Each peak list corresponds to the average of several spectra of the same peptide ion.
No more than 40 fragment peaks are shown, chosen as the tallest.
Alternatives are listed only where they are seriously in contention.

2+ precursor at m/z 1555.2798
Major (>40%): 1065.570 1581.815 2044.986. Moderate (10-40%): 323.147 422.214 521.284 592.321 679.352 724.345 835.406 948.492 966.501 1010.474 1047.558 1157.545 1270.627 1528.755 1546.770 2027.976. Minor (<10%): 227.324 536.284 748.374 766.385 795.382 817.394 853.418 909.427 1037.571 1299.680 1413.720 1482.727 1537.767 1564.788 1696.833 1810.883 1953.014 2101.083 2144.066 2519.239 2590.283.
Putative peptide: GHQVVASSSLVPHNDPTLLFTNAGMNQFK
Estimated confidence: very high
Mods: none; Monoisotopic mass: 3108.5451 Da; Cleavages seen: 19 of 28; Protein's organism: Escherichia coli; Order not fixed by the main ion series: G1-Q3, P12-H13, P16-L18, G24-M25, N26-K29
Explained peaks: 323.147 (b(3)), 422.214 (b(4)), 521.284 (b(5)), 536.284 (y(4)), 592.321 (b(6)), 679.352 (b(7)), 724.345 (y(6)), 748.374 (b(8)-H2O), 766.385 (b(8)), 795.382 (y(7)), 835.406 (b(9)-H2O), 853.418 (b(9)), 909.427 (y(8)), 948.492 (b(10)-H2O), 966.501 (b(10)), 1010.474 (y(9)), 1037.571 (a(11)), 1047.558 (b(11)-H2O), 1065.570 (b(11)), 1157.545 (y(10)), 1270.627 (y(11)), 1299.680 (b(13)), 1413.720 (b(14)), 1528.755 (b(15)), 1546.770 (p-NH3++), 1564.788 (y(14)-NH3), 1581.815 (y(14)), 1696.833 (y(15)), 1810.883 (y(16)), 1953.014 (b(19)), 2027.976 (y(18)-NH3), 2044.986 (y(18)), 2144.066 (y(19))

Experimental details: Sample species: Escherichia coli. MS2 fragmentation method: HCD.